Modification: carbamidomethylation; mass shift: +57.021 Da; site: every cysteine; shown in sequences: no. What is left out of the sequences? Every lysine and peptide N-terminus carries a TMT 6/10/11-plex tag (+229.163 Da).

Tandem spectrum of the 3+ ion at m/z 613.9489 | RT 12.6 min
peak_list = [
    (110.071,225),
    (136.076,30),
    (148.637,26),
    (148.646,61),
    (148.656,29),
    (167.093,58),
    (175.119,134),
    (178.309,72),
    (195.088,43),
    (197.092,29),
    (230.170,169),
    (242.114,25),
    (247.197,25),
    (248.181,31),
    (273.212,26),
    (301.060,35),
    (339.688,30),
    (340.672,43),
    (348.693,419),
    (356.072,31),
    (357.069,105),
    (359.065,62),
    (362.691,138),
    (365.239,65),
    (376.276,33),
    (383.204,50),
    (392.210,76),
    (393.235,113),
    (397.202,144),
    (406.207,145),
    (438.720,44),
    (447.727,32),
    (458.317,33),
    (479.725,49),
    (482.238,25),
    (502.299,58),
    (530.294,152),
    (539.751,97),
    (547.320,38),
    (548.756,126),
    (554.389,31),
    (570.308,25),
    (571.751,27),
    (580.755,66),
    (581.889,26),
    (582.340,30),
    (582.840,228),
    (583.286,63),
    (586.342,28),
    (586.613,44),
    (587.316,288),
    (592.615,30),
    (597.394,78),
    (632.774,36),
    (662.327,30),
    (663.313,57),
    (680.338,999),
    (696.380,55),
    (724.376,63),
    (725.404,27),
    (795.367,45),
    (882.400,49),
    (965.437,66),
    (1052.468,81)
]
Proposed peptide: YHGHSM[Oxidation]SDPGSTYR
Certainty: confident, 99%
Other contenders: none
Modifications: oxidation on M6 | Chemical formula: C75[13C]4H115N22[15N]O26S | Precursor error: +2.2 ppm | Bond coverage: 10 of 13 | Neutral mass: 1838.825 Da
Annotated peaks: H immonium 110.071 | Y immonium 136.076 | internal HG-CO 167.093 | y1 175.119 | internal HG 195.088 | intact tag 230.170 | internal PGS 242.114 | y6++ 340.672 | b4++ 362.691 | a1 365.239 | b1 393.235 | b5-H2O++ 397.202 | b5++ 406.207 | b6++ 479.725 | a2 502.299 | b2 530.294 | b8-H2O++ 571.751 | b8++ 580.755 | y5 583.286 | b3 587.316 | parent-CH4SO+++ 592.615 | y6-H2O 662.327 | y6-NH3 663.313 | y6 680.338 | a4 696.380 | b4 724.376 | y7 795.367 | y8 882.400 | y9-CH4SO 965.437 | y10-CH4SO 1052.468

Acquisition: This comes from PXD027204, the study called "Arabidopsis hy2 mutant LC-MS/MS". Source species: Arabidopsis thaliana. Experimental condition: strain: Col-4; material: seedlings; genotype: wild type; medium: half-strength Murashige and Skoog, 1% sucrose, agar; fraction: 5. Proteolytic enzyme: trypsin. Tandem mass spectra were obtained on Orbitrap Fusion Lumos by means of HCD fragmentation.